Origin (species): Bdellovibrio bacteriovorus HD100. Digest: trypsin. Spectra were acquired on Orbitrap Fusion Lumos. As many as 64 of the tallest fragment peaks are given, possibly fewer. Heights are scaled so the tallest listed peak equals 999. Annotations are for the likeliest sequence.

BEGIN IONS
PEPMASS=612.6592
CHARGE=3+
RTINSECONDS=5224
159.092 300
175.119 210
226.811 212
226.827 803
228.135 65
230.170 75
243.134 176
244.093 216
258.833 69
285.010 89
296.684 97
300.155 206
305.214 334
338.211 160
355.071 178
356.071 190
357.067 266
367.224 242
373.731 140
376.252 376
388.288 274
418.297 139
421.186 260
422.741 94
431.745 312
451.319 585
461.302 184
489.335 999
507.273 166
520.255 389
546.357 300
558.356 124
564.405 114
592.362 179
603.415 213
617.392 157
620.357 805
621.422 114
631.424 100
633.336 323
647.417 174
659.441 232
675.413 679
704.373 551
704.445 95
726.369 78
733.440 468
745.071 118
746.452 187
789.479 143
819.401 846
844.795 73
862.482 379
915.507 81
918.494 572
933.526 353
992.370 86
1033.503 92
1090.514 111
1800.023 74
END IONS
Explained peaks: 489.335 b2; 819.401 y7; 675.413 b3; 918.494 b6; 704.373 y6; 520.255 y4; 376.252 b1; 305.214 intact tag; 633.336 y5; 159.092 imm. W; 421.186 y3; 244.093 internal AGD; 175.119 y1; 300.155 internal DAL; 746.452 b4; 647.417 a3; 1090.514 y10; 1033.503 y9
First choice: (tmtpro)-ALWAGDVDALVMDR, probability 0.99
Mods: a TMTpro tag on the N-terminus | Theoretical neutral mass: 1834.9572 Da | Explained intensity: 44% | Bond coverage: 12 of 13 | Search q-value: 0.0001 | Measured neutral mass: 1834.956 Da | Order taken from the database: M12-D13